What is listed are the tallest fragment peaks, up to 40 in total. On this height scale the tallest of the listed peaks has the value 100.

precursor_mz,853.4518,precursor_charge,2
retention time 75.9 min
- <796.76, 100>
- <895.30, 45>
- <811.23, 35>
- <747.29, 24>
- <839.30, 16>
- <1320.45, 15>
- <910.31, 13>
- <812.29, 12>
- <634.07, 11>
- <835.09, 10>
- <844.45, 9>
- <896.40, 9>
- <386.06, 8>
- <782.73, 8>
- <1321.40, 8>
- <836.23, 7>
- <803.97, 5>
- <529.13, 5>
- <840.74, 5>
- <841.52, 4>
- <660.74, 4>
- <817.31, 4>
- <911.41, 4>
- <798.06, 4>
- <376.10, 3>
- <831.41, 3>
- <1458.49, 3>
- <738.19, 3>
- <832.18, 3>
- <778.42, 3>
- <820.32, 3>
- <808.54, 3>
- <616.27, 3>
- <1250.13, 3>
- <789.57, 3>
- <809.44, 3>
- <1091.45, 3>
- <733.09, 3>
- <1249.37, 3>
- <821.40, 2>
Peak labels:
y4 386.06
y8 811.23
y9 910.31
b3 529.13
b7 895.30
b11 1320.45
b6-H2O 778.42
p-H2O(2+) 844.45
y8 iso1 812.29
b7 iso1 896.40
y9 iso1 911.41
b11 iso1 1321.40
What it could be: {"(tmt)-SPDPGIVPQEAPVGN": "80%"}
Neutral mass: 1704.889 Da

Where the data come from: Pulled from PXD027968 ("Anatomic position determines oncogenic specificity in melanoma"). The sample was sourced from Homo sapiens. The sample: strain: WM3918; material: melanoma cells; genotype: CRKL overexpression; extract: anti-V5 immunoprecipitation; multiplexed groups: V5-tagged CRKL bait (6 replicates) and untagged CRKL control (5 replicates). The proteins were cleaved with trypsin. These are CID spectra acquired on Orbitrap Fusion Lumos. Fragment masses are of low resolution, good to about 0.5 m/z.